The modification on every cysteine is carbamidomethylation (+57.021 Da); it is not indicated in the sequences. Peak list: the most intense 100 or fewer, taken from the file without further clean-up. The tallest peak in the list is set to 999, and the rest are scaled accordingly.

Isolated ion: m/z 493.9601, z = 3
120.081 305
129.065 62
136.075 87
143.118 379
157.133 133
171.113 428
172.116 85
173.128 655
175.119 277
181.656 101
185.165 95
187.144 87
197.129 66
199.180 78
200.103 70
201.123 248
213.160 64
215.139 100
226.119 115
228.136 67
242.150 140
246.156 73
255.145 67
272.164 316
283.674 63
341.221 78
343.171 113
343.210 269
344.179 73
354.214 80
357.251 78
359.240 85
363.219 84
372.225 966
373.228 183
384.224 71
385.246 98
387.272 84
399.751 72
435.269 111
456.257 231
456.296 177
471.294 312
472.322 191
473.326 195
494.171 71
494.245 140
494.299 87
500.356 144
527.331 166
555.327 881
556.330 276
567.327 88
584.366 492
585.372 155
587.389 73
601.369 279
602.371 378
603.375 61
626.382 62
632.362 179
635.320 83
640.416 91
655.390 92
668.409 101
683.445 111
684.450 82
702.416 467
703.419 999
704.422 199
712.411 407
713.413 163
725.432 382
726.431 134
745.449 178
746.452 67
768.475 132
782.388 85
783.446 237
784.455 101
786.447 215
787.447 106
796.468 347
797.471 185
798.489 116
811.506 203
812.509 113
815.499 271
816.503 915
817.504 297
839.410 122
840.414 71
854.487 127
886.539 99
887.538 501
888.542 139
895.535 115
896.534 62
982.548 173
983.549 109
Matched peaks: y1 (175.119), y3 (343.210), y4 (456.296), y6 (655.390), y7 (712.411), y8 (783.446), y9 (854.487), y11 (982.548), b2 (201.123), b3 (272.164), b4 (385.246), b7 (626.382), b9 (768.475), y2-NH3 (255.145), y5-NH3 (567.327), a2 (173.128), a4 (357.251), y7 iso1 (713.413), y8 iso1 (784.455), y11 iso1 (983.549)
Likeliest peptide: SLAIIGAAAGAQLAPR
Probability: 99%
Alternative assignments: none close
Modifications: none; Formula: C65H114N20O19; Precursor error: +1.1 ppm; Share of listed intensity explained: 20%; Bond coverage: 11 of 15; Protein: Probable transcriptional regulatory protein (Possibly ArsR-family) (Rv0576, O53773); Protein positions: 294-309; Organism: Mycobacterium tuberculosis; Residues the ladder does not order: S1-L2, G6-A7, A11-Q12, A14-P15
Further peaks fit a co-eluting peptide: RADLVIGAVLVPGAK (3+), giving b3 (343.171), y4 (372.225), b4 (456.257), y5 (471.294), b5 (555.327), b6 (668.409), y7 (683.445), b7 (725.432), b8 (796.468), y9 (811.506), b9 (895.535)

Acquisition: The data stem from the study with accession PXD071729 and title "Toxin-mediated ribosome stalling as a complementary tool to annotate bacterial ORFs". This sample is of Mycobacterium tuberculosis H37Rv origin. The enzyme used for digestion was trypsin. Instrument = Orbitrap Eclipse.